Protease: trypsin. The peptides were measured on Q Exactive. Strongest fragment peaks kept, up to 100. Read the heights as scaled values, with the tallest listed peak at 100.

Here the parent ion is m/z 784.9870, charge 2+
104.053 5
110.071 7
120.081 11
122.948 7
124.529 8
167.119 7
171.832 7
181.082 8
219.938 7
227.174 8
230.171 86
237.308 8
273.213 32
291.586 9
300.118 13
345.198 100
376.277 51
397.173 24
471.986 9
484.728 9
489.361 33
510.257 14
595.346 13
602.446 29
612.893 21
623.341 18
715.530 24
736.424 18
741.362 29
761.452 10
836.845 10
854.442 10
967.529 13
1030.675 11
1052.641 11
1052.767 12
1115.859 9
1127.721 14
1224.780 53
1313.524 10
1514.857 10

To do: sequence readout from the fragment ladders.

Precursor m/z 784.9870 at 2+ works out to 1567.959 Da neutral mass.

y fragments, read from the C-terminus, starting with one water and one proton (19.018):
y1 376.277: +357.259 = K(+229.16)
y2 489.361: +113.084 = L/I
y3 602.446: +113.085 = L/I
y4 715.530: +113.084 = L/I
y 1030.675: +315.145 = unidentified residues
y 1127.721: +97.046 = P
y 1224.780: +97.059 = P
Subtract the last y ion from the whole peptide (MH+): 344.19 = D with the terminal +229.16

From the N-terminus, the b series, with one proton (1.007) as its origin:
b1 345.198: +344.191 = D with the terminal +229.16
b 741.362: +396.164 = unidentified residues
b 854.442: +113.080 = L/I
b 967.529: +113.087 = L/I
Step from the last b ion to MH+ less water: 583.43 = unidentified residues

From b 741.362, y 1030.675 and the neutral mass: 202.06 = maybe A + M, or D + S; order not shown

What the steps support is (+229.16)-DPP<gap 202.06>LLLLK(+229.16); they leave the rest open. Each L may be isoleucine.

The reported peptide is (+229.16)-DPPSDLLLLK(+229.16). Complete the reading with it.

SD accounts for the 202.06 gap (calc. 202.059).
Its calculated mass is 1567.959 Da, and the precursor gives 1567.959.

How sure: 0.99
Assignments: 227.174 -> LL internal, 230.171 -> cleaved tag, 300.118 -> PSD internal, 345.198 -> b1, 376.277 -> y1, 397.173 -> PPSD internal, 489.361 -> y2, 510.257 -> PPSDL internal, 602.446 -> y3, 612.893 -> y9(2+), 623.341 -> PPSDLL internal, 715.530 -> y4, 741.362 -> b5, 854.442 -> b6, 967.529 -> b7, 1030.675 -> y7, 1127.721 -> y8, 1224.780 -> y9